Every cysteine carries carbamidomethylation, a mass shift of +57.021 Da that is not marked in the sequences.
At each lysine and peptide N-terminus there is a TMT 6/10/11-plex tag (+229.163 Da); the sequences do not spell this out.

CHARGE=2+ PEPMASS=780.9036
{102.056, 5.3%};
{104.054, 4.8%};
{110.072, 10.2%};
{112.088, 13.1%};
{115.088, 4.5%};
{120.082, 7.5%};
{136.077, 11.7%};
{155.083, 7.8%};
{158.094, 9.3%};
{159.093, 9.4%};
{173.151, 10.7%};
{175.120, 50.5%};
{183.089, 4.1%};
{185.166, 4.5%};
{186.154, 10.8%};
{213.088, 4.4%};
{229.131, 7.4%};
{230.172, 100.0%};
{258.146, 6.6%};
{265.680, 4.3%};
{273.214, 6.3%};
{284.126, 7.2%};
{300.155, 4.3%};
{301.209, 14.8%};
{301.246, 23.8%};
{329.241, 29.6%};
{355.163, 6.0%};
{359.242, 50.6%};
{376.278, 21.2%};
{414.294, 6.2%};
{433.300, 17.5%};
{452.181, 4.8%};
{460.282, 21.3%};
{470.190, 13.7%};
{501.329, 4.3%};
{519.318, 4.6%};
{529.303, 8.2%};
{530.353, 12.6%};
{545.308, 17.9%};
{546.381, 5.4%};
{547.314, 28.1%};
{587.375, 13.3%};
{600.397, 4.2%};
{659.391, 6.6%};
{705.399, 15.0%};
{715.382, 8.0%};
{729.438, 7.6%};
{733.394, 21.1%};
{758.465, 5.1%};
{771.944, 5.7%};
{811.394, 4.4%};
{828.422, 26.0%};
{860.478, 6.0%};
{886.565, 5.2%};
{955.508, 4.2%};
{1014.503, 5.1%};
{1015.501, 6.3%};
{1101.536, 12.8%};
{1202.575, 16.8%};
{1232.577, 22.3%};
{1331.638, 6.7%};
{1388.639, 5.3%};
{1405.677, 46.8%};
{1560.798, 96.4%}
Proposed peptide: VMSWPGEADLAR
Match confidence: very strong, 99%
Bonds covered: 7 of 11; Protein's organism: Cupriavidus necator; Precursor neutral mass: 1559.793 Da; Residues whose order the peaks leave open: P5-E7, A8-D9, L10-A11
Interpreted peaks: 102.056 (immonium E), 104.054 (immonium M), 112.088 (immonium R-NH3), 155.083 (internal PG), 158.094 (y(1)-NH3), 159.093 (immonium W), 175.120 (y(1)), 229.131 (y(2)-NH3), 230.172 (cleaved tag), 284.126 (internal PGE), 300.155 (internal ADL), 301.246 (a(1)), 329.241 (b(1)), 355.163 (internal PGEA), 359.242 (y(3)), 460.282 (b(2)), 470.190 (internal PGEAD), 519.318 (a(3)), 529.303 (b(3)-H2O), 545.308 (y(5)), 547.314 (b(3)), 705.399 (a(4)), 715.382 (b(4)-H2O), 733.394 (b(4)), 811.394 (y(8)-NH3), 828.422 (y(8)), 1014.503 (y(9)), 1015.501 (y(9) M+1), 1101.536 (y(10)), 1202.575 (b(9)), 1232.577 (y(11))

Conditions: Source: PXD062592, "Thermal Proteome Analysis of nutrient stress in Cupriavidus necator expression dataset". The origin of the sample is Cupriavidus necator H16. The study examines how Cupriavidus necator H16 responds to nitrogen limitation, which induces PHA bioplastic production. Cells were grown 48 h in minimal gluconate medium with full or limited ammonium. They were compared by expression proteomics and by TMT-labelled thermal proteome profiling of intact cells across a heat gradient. Digestion protease: trypsin. Measured on Q Exactive. The peak lists were processed by MaxQuant, which moves fragments of known charge to their 1+ m/z.